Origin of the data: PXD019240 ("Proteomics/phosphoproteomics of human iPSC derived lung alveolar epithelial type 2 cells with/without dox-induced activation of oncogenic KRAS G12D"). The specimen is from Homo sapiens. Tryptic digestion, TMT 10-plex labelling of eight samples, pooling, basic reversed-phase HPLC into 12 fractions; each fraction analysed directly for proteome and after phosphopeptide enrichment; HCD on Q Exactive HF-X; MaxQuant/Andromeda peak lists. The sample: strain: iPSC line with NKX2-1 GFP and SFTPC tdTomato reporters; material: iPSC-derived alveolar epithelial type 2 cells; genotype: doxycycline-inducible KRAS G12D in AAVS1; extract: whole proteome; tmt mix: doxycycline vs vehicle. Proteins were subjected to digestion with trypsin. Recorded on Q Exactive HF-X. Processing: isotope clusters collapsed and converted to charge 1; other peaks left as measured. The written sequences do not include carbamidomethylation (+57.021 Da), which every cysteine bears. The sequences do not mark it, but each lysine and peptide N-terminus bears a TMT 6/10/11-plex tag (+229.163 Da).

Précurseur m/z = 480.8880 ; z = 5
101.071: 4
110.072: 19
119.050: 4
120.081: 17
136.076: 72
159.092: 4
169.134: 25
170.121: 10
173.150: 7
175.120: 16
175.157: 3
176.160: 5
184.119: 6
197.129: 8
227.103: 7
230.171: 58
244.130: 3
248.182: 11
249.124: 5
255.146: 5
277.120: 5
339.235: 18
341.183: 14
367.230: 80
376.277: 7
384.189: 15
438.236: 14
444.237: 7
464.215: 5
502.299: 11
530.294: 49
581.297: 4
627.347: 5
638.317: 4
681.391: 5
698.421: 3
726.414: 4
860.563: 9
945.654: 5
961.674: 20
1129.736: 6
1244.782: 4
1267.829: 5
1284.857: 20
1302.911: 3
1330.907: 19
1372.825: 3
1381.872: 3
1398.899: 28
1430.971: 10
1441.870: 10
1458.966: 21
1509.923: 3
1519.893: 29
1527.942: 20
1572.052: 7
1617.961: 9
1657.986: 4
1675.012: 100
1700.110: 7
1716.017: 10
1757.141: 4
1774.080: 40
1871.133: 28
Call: HYPVFENPKQGKLR - firm
Mods: only the fixed ones
Elemental formula: C103[13C]12H181N26[15N]3O26
Monoisotopic mass: 2399.4046 Da
Mass error: -0.4 ppm
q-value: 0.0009
Species: Homo sapiens
Precursor neutral mass: 2399.404 Da
Annotation: 101.071 [Q immonium], 110.072 [H immonium], 120.081 [F immonium], 136.076 [Y immonium], 169.134 [int. PV-CO], 175.120 [y1], 184.119 [b1 2+], 197.129 [int. PV], 230.171 [tag ion], 249.124 [int. FE-CO], 277.120 [int. FE], 339.235 [a1], 367.230 [b1], 502.299 [a2], 530.294 [b2], 627.347 [b3], 698.421 [a4], 726.414 [b4], 1267.829 [y7-NH3], 1284.857 [y7], 1381.872 [y8-NH3], 1398.899 [y8], 1509.923 [y9-H2O], 1527.942 [y9], 1657.986 [y10-NH3], 1675.012 [y10], 1774.080 [y11], 1871.133 [y12]